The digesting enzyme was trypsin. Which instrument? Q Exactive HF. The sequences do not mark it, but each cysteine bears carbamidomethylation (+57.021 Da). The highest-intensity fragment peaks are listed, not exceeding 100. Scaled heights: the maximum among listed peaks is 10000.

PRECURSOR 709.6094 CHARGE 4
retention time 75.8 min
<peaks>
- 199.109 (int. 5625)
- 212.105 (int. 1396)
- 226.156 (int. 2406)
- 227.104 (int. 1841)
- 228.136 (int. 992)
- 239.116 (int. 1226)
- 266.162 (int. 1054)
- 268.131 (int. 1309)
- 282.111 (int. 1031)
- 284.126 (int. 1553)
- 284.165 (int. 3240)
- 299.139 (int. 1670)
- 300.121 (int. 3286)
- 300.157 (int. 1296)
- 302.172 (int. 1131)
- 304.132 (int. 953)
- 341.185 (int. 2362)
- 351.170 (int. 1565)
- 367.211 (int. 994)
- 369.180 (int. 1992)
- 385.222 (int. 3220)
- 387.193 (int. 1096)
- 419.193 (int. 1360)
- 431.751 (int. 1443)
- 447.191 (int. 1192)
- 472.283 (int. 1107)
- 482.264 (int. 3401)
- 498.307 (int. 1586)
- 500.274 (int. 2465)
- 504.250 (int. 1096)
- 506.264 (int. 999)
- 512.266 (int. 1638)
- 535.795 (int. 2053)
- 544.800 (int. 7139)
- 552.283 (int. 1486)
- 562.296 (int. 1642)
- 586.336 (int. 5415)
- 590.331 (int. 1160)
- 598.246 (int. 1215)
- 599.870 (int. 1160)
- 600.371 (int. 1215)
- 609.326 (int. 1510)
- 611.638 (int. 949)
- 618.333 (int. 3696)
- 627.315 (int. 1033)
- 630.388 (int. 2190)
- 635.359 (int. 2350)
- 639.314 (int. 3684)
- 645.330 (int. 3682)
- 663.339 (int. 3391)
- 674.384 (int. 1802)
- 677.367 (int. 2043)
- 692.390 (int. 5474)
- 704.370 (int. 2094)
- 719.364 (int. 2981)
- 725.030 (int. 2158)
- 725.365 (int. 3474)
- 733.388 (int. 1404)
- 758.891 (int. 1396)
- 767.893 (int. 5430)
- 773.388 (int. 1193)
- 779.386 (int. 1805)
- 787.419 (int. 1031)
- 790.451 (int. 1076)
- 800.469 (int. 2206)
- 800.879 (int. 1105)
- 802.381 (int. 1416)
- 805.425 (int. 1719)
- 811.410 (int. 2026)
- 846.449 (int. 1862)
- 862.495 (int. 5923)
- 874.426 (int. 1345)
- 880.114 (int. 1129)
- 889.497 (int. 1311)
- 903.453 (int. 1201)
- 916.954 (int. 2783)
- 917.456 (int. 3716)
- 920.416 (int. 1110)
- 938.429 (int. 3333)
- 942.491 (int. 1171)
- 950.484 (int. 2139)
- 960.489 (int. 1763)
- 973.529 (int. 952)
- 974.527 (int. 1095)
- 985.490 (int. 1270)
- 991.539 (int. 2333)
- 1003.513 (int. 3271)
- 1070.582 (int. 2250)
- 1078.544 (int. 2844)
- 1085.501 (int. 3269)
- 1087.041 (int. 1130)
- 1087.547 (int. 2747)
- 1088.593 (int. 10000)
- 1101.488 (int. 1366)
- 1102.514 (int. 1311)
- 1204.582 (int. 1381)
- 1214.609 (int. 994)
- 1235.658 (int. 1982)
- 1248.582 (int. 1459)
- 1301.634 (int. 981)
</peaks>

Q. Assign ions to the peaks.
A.
b2: 199.109
int(PN): 212.105
int(PK): 226.156
int(PE): 227.104
int(GLG): 228.136
int(TH): 239.116
y2-H2O: 266.162
int(PSD-H2O): 282.111
int(PEG): 284.126
int(TSL-H2O): 284.165
int(PNS): 299.139
int(PSD): 300.121
b3: 300.157
int(TSL): 302.172
int(PKD): 341.185
y3-H2O: 367.211
b4-H2O: 369.180
y3: 385.222
b4: 387.193
y8^2: 431.751
int(PSDF): 447.191
a5: 472.283
b5-H2O: 482.264
y4: 498.307
b5: 500.274
int(YPKD): 504.250
y14^3: 512.266
y10-H2O^2: 535.795
y10^2: 544.800
int(PKDPN): 552.283
int(PNSPSD): 598.246
y11-H2O^2: 609.326
y17^3: 611.638
y11^2: 618.333
y5: 635.359
int(PKDPNS): 639.314
b6-H2O: 645.330
b6: 663.339
y6-H2O: 674.384
y6: 692.390
y13^2: 719.364
y20^3: 725.030
y20^3 13C: 725.365
y14-H2O^2: 758.891
y14^2: 767.893
y21^3: 779.386
b15^2: 800.879
y15^2: 811.410
y8: 862.495
b16^2: 874.426
y17^2: 916.954
y17^2 13C: 917.456
y9-H2O: 973.529
y9-H2O 13C: 974.527
y9: 991.539
b9: 1003.513
y10-H2O: 1070.582
y20-NH3^2: 1078.544
y20^2: 1087.041
y20^2 13C: 1087.547
y10: 1088.593
b11: 1214.609
y11: 1235.658
b12: 1301.634

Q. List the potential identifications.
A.
- TPTSLYPKDPNSPSDFPEGLGHITHK (99%)

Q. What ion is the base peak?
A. At m/z 1088.593: y10, corresponding to the last 10 residues (PEGLGHITHK), charge 1+.

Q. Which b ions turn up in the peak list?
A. b2, b3, b4, b5, b6, b9, b11, b12, b15 and b16.

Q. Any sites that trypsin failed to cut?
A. 1; cleavage was missed after K8.